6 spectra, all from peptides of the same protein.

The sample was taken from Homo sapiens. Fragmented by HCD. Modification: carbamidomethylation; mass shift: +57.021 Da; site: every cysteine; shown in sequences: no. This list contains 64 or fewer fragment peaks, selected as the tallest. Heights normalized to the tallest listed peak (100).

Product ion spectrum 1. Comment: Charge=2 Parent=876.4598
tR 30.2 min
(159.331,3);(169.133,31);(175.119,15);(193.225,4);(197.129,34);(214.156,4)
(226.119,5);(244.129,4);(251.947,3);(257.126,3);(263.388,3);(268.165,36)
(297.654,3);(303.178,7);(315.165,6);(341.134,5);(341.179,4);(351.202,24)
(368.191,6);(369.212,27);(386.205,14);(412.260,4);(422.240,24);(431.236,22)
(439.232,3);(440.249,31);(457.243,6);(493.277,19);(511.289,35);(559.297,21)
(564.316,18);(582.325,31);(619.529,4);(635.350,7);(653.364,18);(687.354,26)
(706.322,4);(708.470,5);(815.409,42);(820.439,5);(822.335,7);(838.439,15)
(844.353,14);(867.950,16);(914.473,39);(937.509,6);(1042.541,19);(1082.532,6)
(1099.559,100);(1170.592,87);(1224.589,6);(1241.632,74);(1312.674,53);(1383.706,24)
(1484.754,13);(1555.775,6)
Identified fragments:
m/z 1099.559: y9
m/z 1170.592: y10
m/z 1241.632: y11
m/z 1312.674: y12
m/z 815.409: y6
m/z 914.473: y7
m/z 268.165: b3
m/z 511.289: b6
m/z 197.129: b2
m/z 169.133: a2
m/z 440.249: b5
m/z 582.325: b7
m/z 369.212: b4
m/z 687.354: y5
m/z 422.240: b5-H2O
m/z 1383.706: y13
m/z 351.202: b4-H2O
m/z 431.236: y3
m/z 559.297: y4
m/z 493.277: b6-H2O
m/z 1042.541: y8
m/z 564.316: b7-H2O
m/z 653.364: b8
m/z 867.950: precursor-NH3 2+
m/z 175.119: y1
m/z 838.439: b10
m/z 1484.754: y14
m/z 635.350: b8-H2O
m/z 303.178: y2
m/z 1555.775: y15
m/z 1224.589: y11-NH3
m/z 937.509: b11
m/z 315.165: ATAA internal
m/z 1082.532: y9-NH3
m/z 226.119: ATA-H2O internal
m/z 820.439: b10-H2O
m/z 244.129: ATA internal
m/z 257.126: QQ internal
Possible sequences: {"PVATAAAAGQVQQQQQR": "firm, 99%"}

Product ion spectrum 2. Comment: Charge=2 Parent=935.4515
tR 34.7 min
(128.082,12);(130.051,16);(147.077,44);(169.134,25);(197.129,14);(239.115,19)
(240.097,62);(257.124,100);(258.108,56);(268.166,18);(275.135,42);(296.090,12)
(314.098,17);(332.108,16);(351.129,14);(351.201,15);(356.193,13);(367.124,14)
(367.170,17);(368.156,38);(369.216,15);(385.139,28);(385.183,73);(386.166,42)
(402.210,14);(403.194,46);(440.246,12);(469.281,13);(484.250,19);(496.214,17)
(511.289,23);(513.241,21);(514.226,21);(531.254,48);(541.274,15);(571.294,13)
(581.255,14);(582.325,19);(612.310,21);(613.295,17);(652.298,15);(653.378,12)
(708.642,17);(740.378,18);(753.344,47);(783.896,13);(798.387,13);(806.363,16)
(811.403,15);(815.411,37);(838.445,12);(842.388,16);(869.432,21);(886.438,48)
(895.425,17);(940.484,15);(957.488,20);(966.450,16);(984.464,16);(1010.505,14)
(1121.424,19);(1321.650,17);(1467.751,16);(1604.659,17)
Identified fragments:
m/z 257.124: y2-H2O
m/z 385.183: y3-H2O
m/z 258.108: y2-NH3
m/z 886.438: y8
m/z 531.254: y4
m/z 753.344: b8-H2O
m/z 403.194: y3
m/z 147.077: y1
m/z 275.135: y2
m/z 386.166: y3-NH3
m/z 815.411: y7
m/z 385.139: b4-H2O
m/z 169.134: PV-CO internal
m/z 511.289: PVATAA internal
m/z 514.226: y4-NH3
m/z 513.241: y4-H2O
m/z 484.250: QVQQ internal
m/z 268.166: APV internal
m/z 613.295: y5-NH3
m/z 314.098: b3-H2O
m/z 1321.650: b15-H2O
m/z 895.425: b10-H2O
m/z 984.464: b11
m/z 1467.751: y15
m/z 130.051: y1-NH3
m/z 966.450: b11-H2O
m/z 842.388: b9
m/z 332.108: b3
m/z 369.216: PVAT internal
m/z 652.298: b7-H2O
m/z 197.129: PV internal
m/z 581.255: b6-H2O
m/z 356.193: QVQ internal
Possible sequences: {"EDSAPVATAAAAGQVQQQQ": "firm, 99%"}

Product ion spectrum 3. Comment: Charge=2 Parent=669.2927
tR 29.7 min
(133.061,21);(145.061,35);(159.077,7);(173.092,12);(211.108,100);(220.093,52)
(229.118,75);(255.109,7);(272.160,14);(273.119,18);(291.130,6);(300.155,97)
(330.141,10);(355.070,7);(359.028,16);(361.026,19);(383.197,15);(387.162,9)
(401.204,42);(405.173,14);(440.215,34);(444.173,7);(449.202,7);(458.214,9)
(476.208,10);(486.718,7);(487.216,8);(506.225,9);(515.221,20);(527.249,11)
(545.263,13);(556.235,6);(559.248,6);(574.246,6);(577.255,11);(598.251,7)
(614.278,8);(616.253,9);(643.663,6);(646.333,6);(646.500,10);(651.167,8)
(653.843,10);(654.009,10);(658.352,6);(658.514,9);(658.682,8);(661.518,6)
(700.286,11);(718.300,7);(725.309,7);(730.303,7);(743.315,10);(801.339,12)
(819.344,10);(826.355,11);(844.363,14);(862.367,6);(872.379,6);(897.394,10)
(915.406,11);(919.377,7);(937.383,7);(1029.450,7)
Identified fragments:
m/z 211.108: b2-H2O
m/z 300.155: b3
m/z 229.118: b2
m/z 220.093: y3
m/z 401.204: b4
m/z 145.061: GS internal
m/z 440.215: b5-H2O
m/z 133.061: y2
m/z 273.119: y4-H2O
m/z 383.197: b4-H2O
m/z 844.363: b9-H2O
m/z 272.160: a3
m/z 405.173: y6
m/z 545.263: b6
m/z 173.092: AT internal
m/z 577.255: y8
m/z 527.249: b6-H2O
m/z 915.406: b10-H2O
m/z 476.208: y7
m/z 743.315: b8-H2O
m/z 330.141: y5-H2O
m/z 387.162: y6-H2O
m/z 614.278: b7-H2O
m/z 937.383: y12
m/z 919.377: y12-H2O
m/z 159.077: TG internal
m/z 1029.450: b12-H2O
m/z 862.367: b9
m/z 559.248: y8-H2O
m/z 291.130: y4
Possible sequences: {"(+42.01)-SVATGSSETAGGASGG": "firm, 99%"}

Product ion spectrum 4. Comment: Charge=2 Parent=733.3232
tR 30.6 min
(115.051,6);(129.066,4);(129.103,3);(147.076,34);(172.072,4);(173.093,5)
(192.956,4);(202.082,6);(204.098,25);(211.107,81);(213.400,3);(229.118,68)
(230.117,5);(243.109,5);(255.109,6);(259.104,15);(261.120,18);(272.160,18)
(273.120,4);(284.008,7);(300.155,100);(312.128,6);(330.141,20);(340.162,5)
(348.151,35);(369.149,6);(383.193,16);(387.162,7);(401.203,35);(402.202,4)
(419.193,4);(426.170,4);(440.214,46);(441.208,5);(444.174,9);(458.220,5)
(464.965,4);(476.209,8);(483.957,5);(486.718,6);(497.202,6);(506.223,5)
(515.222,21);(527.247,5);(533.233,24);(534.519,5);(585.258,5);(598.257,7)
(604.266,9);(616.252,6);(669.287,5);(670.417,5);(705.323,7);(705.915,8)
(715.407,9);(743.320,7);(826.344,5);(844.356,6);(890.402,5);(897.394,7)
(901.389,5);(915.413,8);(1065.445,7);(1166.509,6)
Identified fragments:
m/z 300.155: b3
m/z 211.107: b2-H2O
m/z 229.118: b2
m/z 440.214: b5-H2O
m/z 401.203: b4
m/z 348.151: y5
m/z 147.076: y2
m/z 204.098: y3
m/z 533.233: y8
m/z 515.222: y8-H2O
m/z 330.141: y5-H2O
m/z 261.120: y4
m/z 272.160: a3
m/z 383.193: b4-H2O
m/z 259.104: SGGG internal
m/z 604.266: y9
m/z 915.413: b10-H2O
m/z 476.209: y7
m/z 705.323: y10
m/z 1065.445: y14
m/z 743.320: b8-H2O
m/z 115.051: GG internal
m/z 202.082: SGG internal
m/z 173.093: AT internal
m/z 243.109: y4-H2O
m/z 527.247: b6-H2O
m/z 458.220: b5
m/z 419.193: y6
m/z 172.072: GGG internal
m/z 273.120: GGAS internal
m/z 129.066: y2-H2O
Possible sequences: {"(+42.01)-SVATGSSETAGGASGGGA": "firm, 99%"}

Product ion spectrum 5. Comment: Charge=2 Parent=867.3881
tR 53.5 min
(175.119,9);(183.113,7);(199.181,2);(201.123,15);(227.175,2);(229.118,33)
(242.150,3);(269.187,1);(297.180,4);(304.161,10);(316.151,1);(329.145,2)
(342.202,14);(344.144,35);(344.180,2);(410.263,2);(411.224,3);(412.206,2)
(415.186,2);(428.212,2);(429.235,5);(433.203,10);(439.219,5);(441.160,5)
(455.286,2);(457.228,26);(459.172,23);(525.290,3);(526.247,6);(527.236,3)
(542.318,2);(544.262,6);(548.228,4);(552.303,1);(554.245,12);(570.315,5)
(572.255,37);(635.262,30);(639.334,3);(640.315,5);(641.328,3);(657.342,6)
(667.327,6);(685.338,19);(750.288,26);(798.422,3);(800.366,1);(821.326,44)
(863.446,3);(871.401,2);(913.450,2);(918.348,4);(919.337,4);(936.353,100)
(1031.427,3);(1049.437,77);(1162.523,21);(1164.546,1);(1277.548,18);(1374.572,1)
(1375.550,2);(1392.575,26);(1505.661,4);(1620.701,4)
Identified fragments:
m/z 936.353: y8
m/z 1049.437: y9
m/z 821.326: y7
m/z 572.255: b5
m/z 344.144: DID internal
m/z 229.118: b2
m/z 635.262: y5
m/z 1392.575: y12
m/z 457.228: b4
m/z 750.288: y6
m/z 459.172: DIDD internal
m/z 1162.523: y10
m/z 685.338: b6
m/z 1277.548: y11
m/z 201.123: a2
m/z 342.202: b3
m/z 554.245: b5-H2O
m/z 304.161: y2
m/z 433.203: y3
m/z 175.119: y1
m/z 657.342: a6
m/z 544.262: a5
m/z 667.327: b6-H2O
m/z 439.219: b4-H2O
m/z 429.235: a4
m/z 1505.661: y13
m/z 548.228: y4
m/z 918.348: y8-H2O
m/z 1031.427: y9-H2O
m/z 798.422: b7
m/z 199.181: LL-CO internal
m/z 913.450: b8
m/z 227.175: LL internal
m/z 1375.550: y12-NH3
m/z 1374.572: y12-H2O
Possible sequences: {"IDIDDLLDADSDEER": "firm, 99%"}

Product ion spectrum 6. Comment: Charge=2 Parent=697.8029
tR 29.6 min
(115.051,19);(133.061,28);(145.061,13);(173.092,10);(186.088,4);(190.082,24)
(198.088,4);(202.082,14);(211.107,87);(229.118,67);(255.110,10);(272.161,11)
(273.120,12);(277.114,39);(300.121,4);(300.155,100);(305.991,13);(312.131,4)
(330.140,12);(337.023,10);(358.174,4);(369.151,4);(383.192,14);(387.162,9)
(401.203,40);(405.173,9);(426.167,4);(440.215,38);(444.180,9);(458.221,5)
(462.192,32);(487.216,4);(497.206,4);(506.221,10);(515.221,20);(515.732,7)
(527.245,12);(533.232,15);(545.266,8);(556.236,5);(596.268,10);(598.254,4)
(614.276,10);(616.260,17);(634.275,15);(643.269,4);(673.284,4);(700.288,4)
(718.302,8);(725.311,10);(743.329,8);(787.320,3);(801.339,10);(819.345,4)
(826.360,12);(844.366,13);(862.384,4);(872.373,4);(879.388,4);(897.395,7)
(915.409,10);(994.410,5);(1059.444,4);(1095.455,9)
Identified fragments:
m/z 300.155: b3
m/z 211.107: b2-H2O
m/z 229.118: b2
m/z 401.203: b4
m/z 277.114: y4
m/z 440.215: b5-H2O
m/z 462.192: y7
m/z 133.061: y2
m/z 190.082: y3
m/z 515.221: y8-H2O
m/z 115.051: y2-H2O
m/z 616.260: y9-H2O
m/z 634.275: y9
m/z 533.232: y8
m/z 202.082: SGG internal
m/z 383.192: b4-H2O
m/z 844.366: b9-H2O
m/z 145.061: GS internal
m/z 330.140: y5-H2O
m/z 527.245: b6-H2O
m/z 273.120: GGAS internal
m/z 272.161: a3
m/z 173.092: AT internal
m/z 614.276: b7-H2O
m/z 915.409: b10-H2O
m/z 387.162: y6-H2O
m/z 405.173: y6
m/z 1095.455: y14
m/z 444.180: y7-H2O
m/z 743.329: b8-H2O
m/z 458.221: b5
m/z 994.410: y13
m/z 186.088: AGG internal
m/z 862.384: b9
Possible sequences: {"(+42.01)-SVATGSSETAGGASGGG": "firm, 99%"}

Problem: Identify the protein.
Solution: Protein phosphatase 1 regulatory subunit 14C (PPP1R14C, Q8TAE6).

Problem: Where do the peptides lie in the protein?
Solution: SVATGSSETAGGASGG (2-17), SVATGSSETAGGASGGG (2-18), SVATGSSETAGGASGGGA (2-19), EDSAPVATAAAAGQVQQQQ (45-63), PVATAAAAGQVQQQQQR (49-65), IDIDDLLDADSDEER (111-125).

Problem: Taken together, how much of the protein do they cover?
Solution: 54 of 165 residues covered (33%).